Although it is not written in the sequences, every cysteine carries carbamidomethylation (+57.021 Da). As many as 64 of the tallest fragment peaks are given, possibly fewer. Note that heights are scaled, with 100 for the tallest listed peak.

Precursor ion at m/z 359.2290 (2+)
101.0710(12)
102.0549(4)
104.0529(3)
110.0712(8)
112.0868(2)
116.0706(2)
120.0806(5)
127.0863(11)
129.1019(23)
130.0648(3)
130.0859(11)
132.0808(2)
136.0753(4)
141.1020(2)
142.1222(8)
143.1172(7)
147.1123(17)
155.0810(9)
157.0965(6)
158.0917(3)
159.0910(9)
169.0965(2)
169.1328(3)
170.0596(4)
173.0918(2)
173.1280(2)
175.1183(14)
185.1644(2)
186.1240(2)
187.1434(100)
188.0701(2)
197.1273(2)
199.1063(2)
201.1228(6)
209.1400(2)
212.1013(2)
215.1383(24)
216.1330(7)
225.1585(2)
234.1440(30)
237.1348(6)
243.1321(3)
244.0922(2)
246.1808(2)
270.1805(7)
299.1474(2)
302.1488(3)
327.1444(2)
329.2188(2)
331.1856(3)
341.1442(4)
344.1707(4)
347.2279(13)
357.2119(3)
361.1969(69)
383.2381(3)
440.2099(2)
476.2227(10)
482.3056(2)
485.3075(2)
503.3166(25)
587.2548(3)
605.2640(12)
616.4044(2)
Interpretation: TIGVLSK
Certainty: 90%
Mods: none; Formula: C32H60N8O10; Matched intensity: 52%; Bond coverage: 5 of 6; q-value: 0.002; Stretches of unproven order: G3-V4
Matched peaks: y_1-H2O = 129.1019 | y_1-NH3 = 130.0859 | y_1 = 147.1123 | internal GV = 157.0965 | internal LS-CO = 173.1280 | a_2 = 187.1434 | b_2-H2O = 197.1273 | internal LS = 201.1228 | b_2 = 215.1383 | y_2-H2O = 216.1330 | y_2 = 234.1440 | internal IGV = 270.1805 | y_3-H2O = 329.2188 | y_3 = 347.2279 | internal GVLS = 357.2119 | y_5-H2O = 485.3075 | y_5 = 503.3166 | y_6 = 616.4044

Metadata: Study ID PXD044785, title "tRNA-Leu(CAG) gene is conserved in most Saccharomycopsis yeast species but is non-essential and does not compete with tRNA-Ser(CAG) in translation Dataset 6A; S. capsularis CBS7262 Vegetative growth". Sampled organism(s): Saccharomycopsis capsularis. Recorded for this sample: strain: CBS7262; material: cells; time: vegetative growth, 3 days; medium: YPD agar. For digestion, trypsin was used. Run on Q Exactive, fragmented with HCD.